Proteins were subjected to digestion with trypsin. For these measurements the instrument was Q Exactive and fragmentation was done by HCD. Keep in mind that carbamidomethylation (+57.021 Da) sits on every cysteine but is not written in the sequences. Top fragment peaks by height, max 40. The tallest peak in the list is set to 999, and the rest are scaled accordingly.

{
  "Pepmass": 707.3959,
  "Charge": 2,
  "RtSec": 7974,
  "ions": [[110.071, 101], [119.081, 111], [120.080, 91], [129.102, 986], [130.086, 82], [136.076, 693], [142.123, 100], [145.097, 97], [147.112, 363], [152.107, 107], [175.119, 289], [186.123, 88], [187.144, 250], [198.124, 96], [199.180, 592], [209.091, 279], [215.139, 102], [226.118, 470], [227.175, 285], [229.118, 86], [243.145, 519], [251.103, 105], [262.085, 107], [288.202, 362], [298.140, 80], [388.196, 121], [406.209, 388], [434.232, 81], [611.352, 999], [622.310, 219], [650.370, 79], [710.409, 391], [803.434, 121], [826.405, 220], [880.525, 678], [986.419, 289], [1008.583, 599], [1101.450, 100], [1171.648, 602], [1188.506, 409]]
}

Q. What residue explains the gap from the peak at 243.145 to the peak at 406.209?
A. The match is tyrosine (Y): gap 163.064, residue mass 163.063.

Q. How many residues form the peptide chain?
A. Residue count: 12.

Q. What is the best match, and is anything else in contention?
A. NKYQGIVPPELR
Confidence in the match: secure

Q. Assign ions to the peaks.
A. y5 = 611.352 | imm(Y) = 136.076 | y8 = 880.525 | y10 = 1171.648 | y9 = 1008.583 | b2 = 243.145 | b2-NH3 = 226.118 | y6 = 710.409 | b3 = 406.209 | y2 = 288.202 | y1 = 175.119 | b3-H2O = 388.196 | b7 = 803.434 | y11^2 = 650.370

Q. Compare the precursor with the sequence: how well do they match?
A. The calculated m/z comes out at 707.3961, for an error of -0.2 ppm.